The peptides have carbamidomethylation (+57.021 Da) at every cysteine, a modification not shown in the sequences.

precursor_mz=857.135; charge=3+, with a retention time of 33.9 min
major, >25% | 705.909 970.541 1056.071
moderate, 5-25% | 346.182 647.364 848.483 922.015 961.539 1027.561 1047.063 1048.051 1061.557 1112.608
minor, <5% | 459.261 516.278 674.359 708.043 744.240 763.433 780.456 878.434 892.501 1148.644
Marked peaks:
1056.07 → y(20)^2
970.54 → y(18)^2
705.91 → y(13)^2
346.18 → b(3)
1112.61 → y(21)^2
1027.56 → y(19)^2
848.48 → y(16)^2
961.54 → y(18)-H2O^2
922.02 → y(17)^2
1047.06 → y(20)-H2O^2
459.26 → b(4)
763.43 → y(14)^2
516.28 → b(5)
Likeliest peptide: (fo)-VFAIGNPFGLDHTLTTGVISGLRR [0.40]

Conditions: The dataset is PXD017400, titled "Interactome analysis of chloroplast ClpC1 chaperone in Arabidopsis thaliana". The specimen is from Arabidopsis thaliana. Conditions of this sample: material: rosette leaf, StrepTactin affinity eluate. The protease used was trypsin. Instrument of acquisition: Q Exactive.